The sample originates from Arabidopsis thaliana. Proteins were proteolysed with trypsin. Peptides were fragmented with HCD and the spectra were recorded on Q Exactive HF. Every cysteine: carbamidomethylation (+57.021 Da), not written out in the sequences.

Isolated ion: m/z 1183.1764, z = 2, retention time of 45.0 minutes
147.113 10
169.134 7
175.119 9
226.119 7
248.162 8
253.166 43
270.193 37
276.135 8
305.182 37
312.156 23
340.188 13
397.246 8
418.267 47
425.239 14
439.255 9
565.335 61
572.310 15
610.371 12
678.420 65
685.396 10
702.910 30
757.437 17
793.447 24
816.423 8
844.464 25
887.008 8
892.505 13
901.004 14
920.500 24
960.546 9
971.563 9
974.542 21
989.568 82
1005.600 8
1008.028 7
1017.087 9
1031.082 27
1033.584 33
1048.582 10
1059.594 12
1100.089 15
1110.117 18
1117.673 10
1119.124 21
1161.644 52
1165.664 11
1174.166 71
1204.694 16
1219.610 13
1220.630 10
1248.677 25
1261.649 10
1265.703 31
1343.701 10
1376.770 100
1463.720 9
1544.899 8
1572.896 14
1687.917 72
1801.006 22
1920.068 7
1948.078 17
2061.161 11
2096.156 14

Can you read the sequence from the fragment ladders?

The precursor appears at m/z 1183.1764 with charge 2+; its neutral mass is 2364.338 Da.

y ladder, starting at 19.018 for water plus a proton, read from the C-terminus:
y1 147.113: +128.095 = K
y2 248.162: +101.049 = T
y3 305.182: +57.020 = G
y4 418.267: +113.085 = L/I
y5 565.335: +147.068 = F
y6 678.420: +113.085 = L/I
y7 793.447: +115.027 = D
y9 989.568: +196.121 = a gap that could be P + V
y10 1117.673: +128.105 = K
y11 1204.694: +87.021 = S
y ion 2096.156: +891.462 = a stretch that the mass alone does not identify
Final y -> MH+: 269.19 = a gap that could be L/I + R

b ladder, read from the N-terminal end, beginning with a proton (1.007):
b2 270.193: +269.186 = a gap that could be L/I + R
b ion 610.371: +340.178 = a stretch that the mass alone does not identify
b ion 757.437: +147.066 = F
b ion 920.500: +163.063 = Y
b ion 1033.584: +113.084 = L/I
b ion 1161.644: +128.060 = Q
b ion 1248.677: +87.033 = S
b ion 1376.770: +128.093 = K
b ion 1572.896: +196.126 = a gap that could be P + V
b ion 1687.917: +115.021 = D
b ion 1801.006: +113.089 = L/I
b ion 1948.078: +147.072 = F
b ion 2061.161: +113.083 = L/I
The gap from the last b ion to the whole peptide (MH+, less water) is 286.17, which corresponds to a stretch that the mass alone does not identify

Together the steps give [269.186 Da][340.178 Da]FYLQSK[196.126 Da]DLFLGTK, with each open stretch written as its mass. I and L are not distinguished.

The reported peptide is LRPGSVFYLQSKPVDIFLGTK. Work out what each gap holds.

269.186 = LR (calculated 269.185)
340.178 = PGSV (calculated 340.175)
196.126 = PV (calculated 196.121)
The peptide's calculated mass is 2364.321 Da.

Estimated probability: 99%
Ions assigned: 147.113 y1 | 248.162 y2 | 253.166 b2-NH3 | 270.193 b2 | 305.182 y3 | 312.156 int(PVD) | 418.267 y4 | 425.239 int(PVDI) | 565.335 y5 | 572.310 int(PVDIF) | 610.371 b6 | 678.420 y6 | 685.396 int(PVDIFL) | 757.437 b7 | 793.447 y7 | 844.464 b15(2+) | 892.505 a8 | 901.004 b16(2+) | 920.500 b8 | 971.563 y9-H2O | 974.542 b17(2+) | 989.568 y9 | 1031.082 b18(2+) | 1033.584 b9 | 1048.582 y19(2+) | 1059.594 b19(2+) | 1110.117 b20(2+) | 1117.673 y10 | 1161.644 b10 | 1174.166 p-H2O(2+) | 1204.694 y11 | 1248.677 b11 | 1376.770 b12 | 1544.899 a14 | 1572.896 b14 | 1687.917 b15 | 1801.006 b16 | 1920.068 a17 | 1948.078 b17 | 2061.161 b18 | 2096.156 y19